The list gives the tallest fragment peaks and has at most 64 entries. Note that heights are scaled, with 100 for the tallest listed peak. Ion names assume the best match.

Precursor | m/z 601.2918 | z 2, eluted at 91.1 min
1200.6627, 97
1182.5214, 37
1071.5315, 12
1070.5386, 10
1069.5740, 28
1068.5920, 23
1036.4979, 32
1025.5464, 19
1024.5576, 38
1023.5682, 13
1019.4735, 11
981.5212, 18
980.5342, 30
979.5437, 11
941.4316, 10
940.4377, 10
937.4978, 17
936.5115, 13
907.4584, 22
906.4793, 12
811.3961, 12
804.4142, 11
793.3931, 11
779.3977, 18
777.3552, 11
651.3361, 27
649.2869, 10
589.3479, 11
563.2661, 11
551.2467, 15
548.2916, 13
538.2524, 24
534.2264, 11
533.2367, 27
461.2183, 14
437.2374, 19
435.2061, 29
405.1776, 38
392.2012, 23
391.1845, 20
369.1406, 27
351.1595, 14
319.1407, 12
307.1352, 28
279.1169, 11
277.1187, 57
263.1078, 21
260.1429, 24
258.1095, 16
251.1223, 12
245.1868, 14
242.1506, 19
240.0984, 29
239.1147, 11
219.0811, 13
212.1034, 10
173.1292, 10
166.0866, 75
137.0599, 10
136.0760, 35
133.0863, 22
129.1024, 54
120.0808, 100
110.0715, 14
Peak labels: imm(F) 120.0808 | y1 166.0866 | b2 260.1429 | y2-H2O 277.1187 | b3 391.1845 | int MFI 392.2012 | y3-H2O 405.1776 | y4-H2O 533.2367 | y4-NH3 534.2264 | b4 538.2524 | y4 551.2467 | b5 651.3361 | b6 779.3977 | y6-H2O 793.3931 | y6 811.3961 | b7 907.4584 | b8-NH3 1019.4735 | b8 1036.4979 | y8 1070.5386
Potential peptides:
#1 MKMFIQQEF (99%)
Modifications: none
Monoisotopic mass: 1200.5671 Da
Precursor error: +1.6 ppm
Bond coverage: 8 of 8
From protein: Tripartite motif-containing protein 44 (TRIM44, Q96DX7)
Location: 255-263
Species: Homo sapiens
Observed mass: 1200.569 Da

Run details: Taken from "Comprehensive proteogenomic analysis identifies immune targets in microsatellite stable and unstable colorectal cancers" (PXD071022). This sample is of Homo sapiens origin. The sample: material: primary tumor tissue (colon); clinical group: colorectal adenocarcinoma; extract: HLA class I peptides (W6/32 immunoprecipitation). Digestion: none; peptides measured without protease treatment. Spectra from Orbitrap Ascend.